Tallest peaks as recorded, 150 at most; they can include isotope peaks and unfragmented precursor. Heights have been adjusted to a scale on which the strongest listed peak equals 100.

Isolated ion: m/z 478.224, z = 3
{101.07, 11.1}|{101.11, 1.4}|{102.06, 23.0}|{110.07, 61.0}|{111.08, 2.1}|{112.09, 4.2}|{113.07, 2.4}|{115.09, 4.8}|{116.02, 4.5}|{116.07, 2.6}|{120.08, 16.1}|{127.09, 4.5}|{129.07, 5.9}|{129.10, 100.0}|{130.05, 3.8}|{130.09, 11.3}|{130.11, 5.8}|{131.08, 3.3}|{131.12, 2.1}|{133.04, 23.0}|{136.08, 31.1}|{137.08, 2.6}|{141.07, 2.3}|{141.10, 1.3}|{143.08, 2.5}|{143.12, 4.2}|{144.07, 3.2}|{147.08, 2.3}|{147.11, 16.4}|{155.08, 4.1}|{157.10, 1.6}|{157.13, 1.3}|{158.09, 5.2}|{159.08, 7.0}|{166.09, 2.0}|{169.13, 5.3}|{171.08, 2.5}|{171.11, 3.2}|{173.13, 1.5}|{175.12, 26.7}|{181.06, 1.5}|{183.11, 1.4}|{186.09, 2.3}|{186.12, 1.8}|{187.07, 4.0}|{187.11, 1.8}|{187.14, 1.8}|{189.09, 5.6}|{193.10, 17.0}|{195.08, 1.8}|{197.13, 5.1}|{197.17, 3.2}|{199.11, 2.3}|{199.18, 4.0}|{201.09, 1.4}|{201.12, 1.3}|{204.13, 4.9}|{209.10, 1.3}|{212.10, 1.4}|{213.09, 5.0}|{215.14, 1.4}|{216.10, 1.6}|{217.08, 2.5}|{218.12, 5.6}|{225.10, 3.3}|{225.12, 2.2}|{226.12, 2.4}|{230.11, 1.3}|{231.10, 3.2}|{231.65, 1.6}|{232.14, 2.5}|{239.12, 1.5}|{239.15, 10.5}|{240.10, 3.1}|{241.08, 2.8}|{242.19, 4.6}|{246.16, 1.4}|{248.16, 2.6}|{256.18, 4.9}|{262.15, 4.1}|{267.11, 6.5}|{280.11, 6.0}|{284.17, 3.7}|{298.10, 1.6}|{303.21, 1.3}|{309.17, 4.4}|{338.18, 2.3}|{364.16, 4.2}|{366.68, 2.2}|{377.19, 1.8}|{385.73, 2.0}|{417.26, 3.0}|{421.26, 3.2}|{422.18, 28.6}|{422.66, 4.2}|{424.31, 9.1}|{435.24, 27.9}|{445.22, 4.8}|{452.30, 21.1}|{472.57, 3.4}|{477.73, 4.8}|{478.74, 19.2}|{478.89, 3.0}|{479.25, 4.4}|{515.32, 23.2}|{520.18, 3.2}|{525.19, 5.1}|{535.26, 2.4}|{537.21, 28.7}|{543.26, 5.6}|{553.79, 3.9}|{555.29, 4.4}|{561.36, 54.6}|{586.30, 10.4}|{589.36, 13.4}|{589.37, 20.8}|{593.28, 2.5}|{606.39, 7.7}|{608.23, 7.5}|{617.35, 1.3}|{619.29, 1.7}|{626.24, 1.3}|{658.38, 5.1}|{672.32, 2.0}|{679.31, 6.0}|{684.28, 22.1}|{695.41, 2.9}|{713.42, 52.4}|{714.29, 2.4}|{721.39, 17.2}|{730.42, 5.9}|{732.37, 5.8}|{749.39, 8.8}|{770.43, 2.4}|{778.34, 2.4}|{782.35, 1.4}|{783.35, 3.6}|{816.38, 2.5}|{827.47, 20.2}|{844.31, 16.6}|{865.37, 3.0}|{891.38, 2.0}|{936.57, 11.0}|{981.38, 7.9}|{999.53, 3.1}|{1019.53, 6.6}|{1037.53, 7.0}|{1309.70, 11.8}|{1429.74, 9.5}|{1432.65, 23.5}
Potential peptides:
1. VRPVHC[Carbamidomethyl]FN[Deamidated]C[Carbamidomethyl]SR [99%]
Modifications: carbamidomethylation on C6, deamidation on N8 and carbamidomethylation on C9
Chemical formula: C59H93N21O17S2
Theoretical neutral mass: 1431.6500 Da
Share of listed intensity explained: 34%
Bond coverage: 8 of 10
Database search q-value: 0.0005
Protein match: 40S ribosomal protein S26 (Tb11.01.0355, Q384J9)
Taxon: Trypanosoma brucei
Order not fixed by the main ion series: V1-R2, P3-V4
Explained peaks: y1 +R = 175.12; y2 +S = 262.15; y3 +C[Carbamidomethyl] = 422.18; y4 +N[Deamidated] = 537.21; y5 +F = 684.28; y6 +C[Carbamidomethyl] = 844.31; y6++ = 422.66; y7 +H = 981.38; b2 +VR = 256.18; b4 +PV = 452.30; b5 +H = 589.36; b6 +C[Carbamidomethyl] = 749.39; y1-NH3 = 158.09; y4-NH3 = 520.18; b2-NH3 = 239.15; b6-NH3 = 732.37; b6-NH3++ = 366.68; a4 = 424.31; a5 = 561.36; a6 = 721.39; imm(H) = 110.07; imm(R-NH3) = 112.09; imm(F) = 120.08; imm(C(cam)) = 133.04; imm(H) iso1 = 111.08

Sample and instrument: The sample material stems from Trypanosoma brucei. Conditions of this sample: material: cells; time: bloodstream form. Enzyme: trypsin. Instrument | Q Exactive. Processing: isotope clusters collapsed and converted to charge 1; other peaks left as measured.